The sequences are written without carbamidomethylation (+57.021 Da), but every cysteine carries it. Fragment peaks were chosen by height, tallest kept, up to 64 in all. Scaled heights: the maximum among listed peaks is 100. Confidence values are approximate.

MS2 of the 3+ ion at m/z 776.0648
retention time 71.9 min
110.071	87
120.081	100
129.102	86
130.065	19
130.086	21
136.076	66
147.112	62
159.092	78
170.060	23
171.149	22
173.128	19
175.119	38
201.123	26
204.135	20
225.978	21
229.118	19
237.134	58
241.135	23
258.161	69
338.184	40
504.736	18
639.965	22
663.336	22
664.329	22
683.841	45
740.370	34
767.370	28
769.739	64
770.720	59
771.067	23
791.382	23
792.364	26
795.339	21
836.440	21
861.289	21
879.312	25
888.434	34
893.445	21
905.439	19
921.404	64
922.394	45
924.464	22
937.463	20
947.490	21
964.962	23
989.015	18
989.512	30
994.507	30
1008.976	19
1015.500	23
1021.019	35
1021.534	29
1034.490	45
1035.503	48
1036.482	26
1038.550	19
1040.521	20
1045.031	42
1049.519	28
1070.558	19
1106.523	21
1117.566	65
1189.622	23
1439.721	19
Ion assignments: y1 at 147.11, y5 at 664.33, y9 at 1117.57, y16(2+) at 947.49, y17(2+) at 1021.02, y18(2+) at 1070.56, b7 at 888.43, b15(2+) at 905.44, y1-H2O at 129.10, y1-NH3 at 130.09, y17-CH4SO(2+) at 989.02, y18-CH4SO(2+) at 1038.55, b8-NH3(2+) at 504.74, a2 at 258.16, imm. H at 110.07, imm. W at 159.09, y17-CH4SO(2+) 13C at 989.51
Sequence: WVM[+15.9949]LENVHLAPGWLM[+15.9949]QLEK (prob. 90%)
Modifications: oxidation on M3 and oxidation on M15
Molecular formula: C107H164N26O28S2
Explained intensity: 32%
Cleavages seen: 8 of 18
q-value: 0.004
Measured neutral mass: 2325.173 Da

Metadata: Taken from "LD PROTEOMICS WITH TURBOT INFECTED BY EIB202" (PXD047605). Organism of origin: Scophthalmus maximus. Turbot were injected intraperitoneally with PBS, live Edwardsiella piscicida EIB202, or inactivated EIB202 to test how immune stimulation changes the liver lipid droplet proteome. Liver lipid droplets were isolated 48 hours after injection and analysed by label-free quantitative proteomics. Recorded for this sample: material: liver lipid droplets; time: 48 hours post-injection; treatment: PBS injection (control). The enzyme used for digestion was trypsin. Tandem mass spectra were obtained on Q Exactive HF by means of HCD fragmentation.